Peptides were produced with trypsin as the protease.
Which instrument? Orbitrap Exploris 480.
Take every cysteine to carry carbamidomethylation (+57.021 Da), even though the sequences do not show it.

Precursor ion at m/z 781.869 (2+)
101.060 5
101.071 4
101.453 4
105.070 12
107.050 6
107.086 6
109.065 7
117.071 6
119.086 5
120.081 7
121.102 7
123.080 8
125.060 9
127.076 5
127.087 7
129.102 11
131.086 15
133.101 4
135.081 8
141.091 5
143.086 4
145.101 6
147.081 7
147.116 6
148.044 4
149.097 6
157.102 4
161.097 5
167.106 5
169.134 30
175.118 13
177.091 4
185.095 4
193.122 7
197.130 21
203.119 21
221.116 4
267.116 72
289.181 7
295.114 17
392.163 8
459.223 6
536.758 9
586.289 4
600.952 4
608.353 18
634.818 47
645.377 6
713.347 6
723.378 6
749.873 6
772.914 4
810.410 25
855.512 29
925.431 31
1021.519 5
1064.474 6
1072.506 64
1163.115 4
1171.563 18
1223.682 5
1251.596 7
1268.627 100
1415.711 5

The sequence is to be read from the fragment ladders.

The precursor appears at m/z 781.869 with charge 2+; its neutral mass is 1561.723 Da.

y series, read from the C-terminus, beginning at water plus a proton (19.018):
y1 175.118: +156.100 = R
y(n) 608.353: +433.235 = an unread stretch
y(n) 723.378: +115.025 = D
y(n) 810.410: +87.032 = S
y(n) 925.431: +115.021 = D
y(n) 1072.506: +147.075 = F
y(n) 1171.563: +99.057 = V
y(n) 1268.627: +97.064 = P
y(n) 1415.711: +147.084 = F
Delta (MH+ - last y): 147.02 = M(+15.99)

b-ion series, N-terminus onward, starting at 1.007 (a proton):
b2 295.114: +294.107 = a gap that could be F + M(+15.99), or M + Y
b3 392.163: +97.049 = P

These steps get as far as M[+15.9949]FPVFDSD{433.235}R, leaving the gaps open.

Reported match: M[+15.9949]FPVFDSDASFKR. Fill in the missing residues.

ASFK accounts for the 433.235 gap (calc. 433.233).
Whole peptide: calculated 1561.724 Da, measured 1561.723.

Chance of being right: 99%
Peak identities:
175.118 → y1+
608.353 → y5+
723.378 → y6+
810.410 → y7+
925.431 → y8+
1072.506 → y9+
536.758 → y9++
1171.563 → y10+
586.289 → y10++
1268.627 → y11+
634.818 → y11++
1415.711 → y12+
295.114 → b2+
392.163 → b3+
1251.596 → y11-NH3+
267.116 → a2+
749.873 → parent-CH4SO++
169.134 → internal PV-CO
197.130 → internal PV
459.223 → internal PVFD
120.081 → immonium F